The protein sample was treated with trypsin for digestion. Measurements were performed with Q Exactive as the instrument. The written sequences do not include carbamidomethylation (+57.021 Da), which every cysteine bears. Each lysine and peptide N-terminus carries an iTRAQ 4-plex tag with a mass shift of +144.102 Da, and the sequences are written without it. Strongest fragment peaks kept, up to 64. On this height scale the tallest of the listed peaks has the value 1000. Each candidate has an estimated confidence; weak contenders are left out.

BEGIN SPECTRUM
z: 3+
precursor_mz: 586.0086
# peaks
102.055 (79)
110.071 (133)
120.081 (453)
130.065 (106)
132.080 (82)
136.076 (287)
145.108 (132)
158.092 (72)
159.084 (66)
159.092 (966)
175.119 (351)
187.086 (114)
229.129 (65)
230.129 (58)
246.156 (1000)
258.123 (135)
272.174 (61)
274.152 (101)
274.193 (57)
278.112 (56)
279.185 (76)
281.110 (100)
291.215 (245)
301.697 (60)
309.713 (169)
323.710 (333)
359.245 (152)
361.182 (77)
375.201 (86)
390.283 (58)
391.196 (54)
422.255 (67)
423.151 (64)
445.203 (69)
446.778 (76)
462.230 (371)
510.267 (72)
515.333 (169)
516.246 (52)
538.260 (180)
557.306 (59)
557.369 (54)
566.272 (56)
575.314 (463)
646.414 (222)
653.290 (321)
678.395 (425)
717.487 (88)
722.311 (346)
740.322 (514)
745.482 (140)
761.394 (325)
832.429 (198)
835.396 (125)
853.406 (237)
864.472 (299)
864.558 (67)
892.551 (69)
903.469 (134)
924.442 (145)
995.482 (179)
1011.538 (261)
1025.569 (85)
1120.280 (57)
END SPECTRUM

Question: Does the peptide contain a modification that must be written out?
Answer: No.

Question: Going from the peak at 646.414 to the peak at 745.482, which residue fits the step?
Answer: Here the gap is 99.068, a match for valine (V) with its residue mass of 99.068.

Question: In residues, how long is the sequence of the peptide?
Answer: 12 amino acid residues.

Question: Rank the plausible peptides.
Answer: KGTAVFWYNLLR (99%)

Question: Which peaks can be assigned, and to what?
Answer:
mz,ion
120.08,F immonium
136.08,Y immonium
145.11,intact tag
158.09,y1-NH3
159.09,W immonium
175.12,y1
279.19,b3-H2O++
323.71,b4++
391.20,int(YNL)
446.78,b6++
515.33,y4
557.37,b3-H2O
646.41,b4
678.40,y5
717.49,a5
745.48,b5
864.47,y6
864.56,a6
892.55,b6
1011.54,y7